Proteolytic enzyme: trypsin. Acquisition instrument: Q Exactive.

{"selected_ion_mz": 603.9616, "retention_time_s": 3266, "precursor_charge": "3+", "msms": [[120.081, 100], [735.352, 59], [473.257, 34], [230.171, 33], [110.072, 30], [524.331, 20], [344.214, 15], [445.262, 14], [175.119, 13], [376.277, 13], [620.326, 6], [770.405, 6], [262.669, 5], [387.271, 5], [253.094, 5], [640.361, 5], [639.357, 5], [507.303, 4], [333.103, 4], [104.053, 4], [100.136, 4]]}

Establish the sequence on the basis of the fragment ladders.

Precursor at m/z 603.9616 and 3+, hence neutral mass 1808.863 Da.

Series: y; read from: C-terminus; start: water plus a proton (19.018):
y1 175.119: +156.101 = R
y3 387.271: +212.152 = a gap that may be L/I + V (this step gives no order)
y4 524.331: +137.060 = H
y5 639.357: +115.026 = D
y6 770.405: +131.048 = M
Remainder from the last y ion to MH+: 1039.47 = a stretch that the mass alone does not identify

b series, reading in from the N-terminus, initial value a proton (1.007):
b1 344.214: +343.207 = N with the terminal +229.16
b2 473.257: +129.043 = E
b3 620.326: +147.069 = F
b4 735.352: +115.026 = D

The complement of y 770.405 lies 305.12 from b 735.352: a stretch that the mass alone does not identify

Result: (+229.16)-NEFD(305.12 Da)MDH(212.152 Da)R, incomplete where a mass is shown.

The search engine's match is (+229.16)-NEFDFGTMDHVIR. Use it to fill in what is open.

305.12 = FGT (calculated 305.138)
212.152 = VI (calculated 212.152)
Its calculated mass is 1808.872 Da, and the precursor gives 1808.863.

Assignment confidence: confident
Identified fragments: 104.05 (immonium M); 110.07 (immonium H); 120.08 (immonium F); 175.12 (y1+); 230.17 (whole tag); 253.09 (int(DH)); 262.67 (y4++); 344.21 (b1+); 387.27 (y3+); 445.26 (a2+); 473.26 (b2+); 507.30 (y4-NH3+); 524.33 (y4+); 620.33 (b3+); 639.36 (y5+); 735.35 (b4+); 770.41 (y6+)